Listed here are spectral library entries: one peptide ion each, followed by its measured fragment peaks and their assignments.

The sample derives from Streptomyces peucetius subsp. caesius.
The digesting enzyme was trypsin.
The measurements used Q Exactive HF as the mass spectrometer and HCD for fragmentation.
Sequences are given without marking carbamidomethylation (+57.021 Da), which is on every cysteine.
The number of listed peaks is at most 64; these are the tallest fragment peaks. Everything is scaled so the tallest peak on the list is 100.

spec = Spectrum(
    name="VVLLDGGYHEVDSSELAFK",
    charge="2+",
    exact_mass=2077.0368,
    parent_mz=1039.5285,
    masses=np.array([147.113,171.149,199.144,199.181,213.160,227.174,242.150,267.208,276.063,276.171,294.182,301.519,312.228,342.202,355.231,365.218,391.163,478.299,503.276,544.213,631.306,643.287,694.371,718.350,756.373,758.314,769.856,781.410,827.372,883.914,896.433,897.419,940.458,954.498,986.422,995.496,1062.454,1083.548,1124.544,1140.663,1174.500,1182.590,1245.541,1251.706,1261.616,1262.604,1268.695,1289.523,1297.630,1360.556,1384.668,1402.606,1473.633,1481.668,1538.713,1586.710,1600.746,1625.761,1653.741,1686.795,1713.836,1766.814,1784.837,1879.913]),
    heights=np.array([33,54,100,12,7,7,14,11,6,11,57,18,54,13,6,38,5,21,5,7,10,5,5,5,7,10,16,20,7,13,17,10,14,13,6,19,5,14,19,23,5,11,9,6,30,16,6,12,14,5,6,8,7,7,23,6,16,6,21,6,8,14,11,8]),
    assignment=["y1","a2","b2","internal-LL-CO","internal-VL","internal-LL","","","","y2-H2O","y2","","b3","internal-LLD","","y3","","y4","","","y11²⁺","","y6","","","","y14²⁺","y7","y15²⁺","y16²⁺","y8","","y17²⁺","b9","","y9","","b10","y10","","","","","","y11","","","","b12","","b13","","","y13","y14","","b15","","y15","","b16","y16","b17","y17"]
)
Assignment confidence: almost certain, 99%

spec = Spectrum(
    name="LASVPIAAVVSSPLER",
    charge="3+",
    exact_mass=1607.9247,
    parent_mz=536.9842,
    masses=np.array([115.087,120.081,129.103,130.065,132.102,136.076,141.102,143.118,149.045,157.134,159.092,159.113,167.056,171.112,171.150,173.129,175.119,183.149,185.129,187.108,187.144,195.113,197.130,201.123,211.144,224.357,239.095,240.135,254.150,257.653,272.161,280.168,282.182,299.062,308.198,310.214,325.224,326.705,330.168,344.977,353.218,359.029,379.229,407.264,415.037,417.245,450.269,452.289,497.272,508.311,514.300,521.307,581.367,601.330,620.377,634.391,645.359,688.362,705.432,744.422,787.431,886.492,957.534,1028.585]),
    heights=np.array([7,15,6,10,7,10,6,11,6,24,8,12,12,9,7,34,53,46,24,6,6,6,7,10,35,12,6,7,19,6,8,9,32,67,14,6,10,12,6,6,36,8,6,16,14,7,14,16,11,8,40,18,6,28,7,17,7,100,18,6,75,17,12,16]),
    assignment=["","","","","","","","internal-AV-CO","","a2","","internal-SV-CO","","internal-AV","","","y1","internal-PI-CO","b2","internal-SV","","","internal-VP","","internal-PI","","","","b3-H2O","y4²⁺","b3","","internal-PIA","","","internal-VPI","","","","","b4-H2O","","","","","y3","b5-H2O","internal-PIAAV","y4-NH3","","y4","","b6","y5","","b7-H2O","","y6","b8-H2O","","y7","y8","y9","y10"]
)
Assignment confidence: almost certain, 99%

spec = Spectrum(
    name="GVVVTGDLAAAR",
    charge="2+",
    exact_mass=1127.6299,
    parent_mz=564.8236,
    masses=np.array([84.081,84.830,86.043,86.097,90.208,102.812,110.071,115.087,116.071,120.081,129.103,130.086,136.075,157.098,171.149,173.128,175.119,183.149,185.128,185.164,187.143,199.108,199.144,201.123,211.144,227.102,246.156,256.166,258.143,274.105,274.186,284.124,301.494,301.533,317.194,327.239,343.209,357.212,388.230,428.237,483.347,487.261,501.252,501.316,507.733,600.303,616.335,673.365,686.322,727.272,730.385,739.855,774.261,774.411,788.366,844.427,873.342,873.483,972.545]),
    heights=np.array([6,3,4,40,4,3,7,4,4,10,42,5,10,44,28,6,28,6,6,15,6,7,11,11,28,8,6,73,7,5,9,6,8,7,8,4,19,8,11,5,4,8,4,40,7,19,8,60,6,5,5,4,6,100,11,4,4,43,7]),
    assignment=["","","","immonium L/I","","","","","","","a2","","","b2","internal-VV-CO","internal-VT-CO","y1","","internal-LA","","","","internal-VV","internal-VT","","","y2","b3","internal-VTG","internal-TGD","","","","","y3","","","internal-VVTG","y4","y9-H2O²⁺","","","","y5","","","y6","y7","","","","","","y8","","","","y9","y10"]
)
Assignment confidence: almost certain, 99%

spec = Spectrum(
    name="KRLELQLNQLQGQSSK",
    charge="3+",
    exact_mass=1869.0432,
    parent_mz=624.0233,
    masses=np.array([129.102,130.087,158.093,166.061,170.093,175.119,181.061,197.129,224.682,225.124,232.141,234.144,239.096,240.135,242.151,243.109,243.134,258.143,262.086,277.148,297.121,301.507,321.176,329.224,345.124,356.192,373.190,376.225,384.741,416.226,418.771,427.285,506.259,527.331,553.286,561.338,562.333,616.307,617.289,634.315,638.364,639.273,640.414,696.333,733.375,745.369,747.404,751.440,758.872,759.360,768.470,786.346,787.340,820.410,858.433,875.458,876.316,881.556,885.409,972.468,986.463,989.495,991.492,995.599]),
    heights=np.array([43,15,14,15,21,58,40,15,38,14,56,29,16,20,23,16,15,26,34,16,15,22,28,20,25,15,15,20,23,100,16,19,83,17,29,15,15,17,64,56,28,17,25,17,30,45,54,14,24,15,59,76,17,19,26,14,17,25,43,15,58,29,17,26]),
    assignment=["y1-H2O","y1-NH3","","","","","","","","y4²⁺","","y2","","","","","","","","","","","y3","","","internal-QLN","","b6-NH3²⁺","b6²⁺","","","","y5","b4","","","b9²⁺","y6-H2O","y6-NH3","y6","","","b5","","","","y7","b6-NH3","","","b6","","","","y8-NH3","y8","","b7","","y9-NH3","","y9","","b8"]
)
Assignment confidence: almost certain, 99%